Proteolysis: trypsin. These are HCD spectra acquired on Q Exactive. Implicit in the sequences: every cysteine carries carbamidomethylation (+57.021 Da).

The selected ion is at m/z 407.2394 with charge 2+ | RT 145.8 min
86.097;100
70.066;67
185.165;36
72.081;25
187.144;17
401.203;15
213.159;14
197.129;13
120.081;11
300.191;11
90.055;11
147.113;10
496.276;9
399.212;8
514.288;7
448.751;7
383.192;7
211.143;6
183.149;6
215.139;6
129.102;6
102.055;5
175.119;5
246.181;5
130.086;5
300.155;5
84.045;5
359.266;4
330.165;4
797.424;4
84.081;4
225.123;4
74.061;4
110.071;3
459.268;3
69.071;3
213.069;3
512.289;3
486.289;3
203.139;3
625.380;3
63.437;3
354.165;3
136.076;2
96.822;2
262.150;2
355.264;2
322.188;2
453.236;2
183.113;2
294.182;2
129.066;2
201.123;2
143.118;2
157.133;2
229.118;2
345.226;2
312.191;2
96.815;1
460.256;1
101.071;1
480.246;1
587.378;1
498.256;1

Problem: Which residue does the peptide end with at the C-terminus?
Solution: A, alanine.

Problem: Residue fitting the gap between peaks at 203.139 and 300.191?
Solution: The gap amounts to 97.052; the matching residue is proline (P) at residue mass 97.053.

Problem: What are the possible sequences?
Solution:
- TIDALPLA, probability 99%

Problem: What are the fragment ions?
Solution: 70.07 P immonium, 74.06 a1, 86.10 L/I immonium, 90.06 y1, 183.15 internal LP-CO, 187.14 a2, 197.13 b2-H2O, 201.12 internal ID-CO, 203.14 y2, 211.14 internal LP, 215.14 b2, 229.12 internal ID, 300.16 internal IDA, 300.19 y3, 330.17 b3, 383.19 b4-H2O, 401.20 b4, 486.29 a5, 496.28 b5-H2O, 514.29 b5

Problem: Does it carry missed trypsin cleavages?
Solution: Count: 0.

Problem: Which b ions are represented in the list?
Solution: b2, b3, b4 and b5.

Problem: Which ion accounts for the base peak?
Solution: m/z: 86.097 | Ion: L/I immonium | Description: the immonium ion of leucine or isoleucine

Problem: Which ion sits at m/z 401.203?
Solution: The signal at m/z 401.203 corresponds to b4, namely the first 4 residues (TIDA), charge 1+.